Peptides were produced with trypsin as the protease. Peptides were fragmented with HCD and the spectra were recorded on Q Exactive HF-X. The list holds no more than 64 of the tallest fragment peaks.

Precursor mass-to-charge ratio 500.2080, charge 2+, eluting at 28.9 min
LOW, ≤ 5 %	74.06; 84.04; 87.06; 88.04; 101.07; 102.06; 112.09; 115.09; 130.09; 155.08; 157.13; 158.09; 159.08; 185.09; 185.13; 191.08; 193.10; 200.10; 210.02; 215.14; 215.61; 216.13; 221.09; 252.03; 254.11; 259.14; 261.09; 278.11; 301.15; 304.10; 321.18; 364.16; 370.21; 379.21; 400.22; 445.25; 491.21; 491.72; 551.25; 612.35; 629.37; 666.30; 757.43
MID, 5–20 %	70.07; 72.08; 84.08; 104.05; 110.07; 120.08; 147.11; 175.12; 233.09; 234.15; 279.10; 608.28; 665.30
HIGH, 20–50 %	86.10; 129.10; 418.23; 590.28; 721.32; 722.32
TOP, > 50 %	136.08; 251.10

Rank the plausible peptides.
DYMGDPSSK
Confidence in the match: high, 99%
Could also be: -

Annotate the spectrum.
70.07 → immonium P
84.08 → immonium K-NH3
88.04 → a1
104.05 → immonium M
129.10 → y1-H2O
130.09 → y1-NH3
136.08 → immonium Y
147.11 → y1
185.09 → int PS
216.13 → y2-H2O
234.15 → y2
251.10 → a2
261.09 → b2-H2O
279.10 → b2
304.10 → int MGD
321.18 → y3
400.22 → y4-H2O
418.23 → y4
491.21 → precursor-H2O^2
590.28 → y6
721.32 → y7

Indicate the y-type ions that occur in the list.
y1, y2, y3, y4, y6 and y7.

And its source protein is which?
60S ribosomal protein L17 (Esi_0263_0041, D7FU31), residues 79 to 87.

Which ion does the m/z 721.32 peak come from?
m/z 721.32 is assigned as y7, that is, the last 7 residues (MGDPSSK), charge 1+.

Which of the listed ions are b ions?
b2.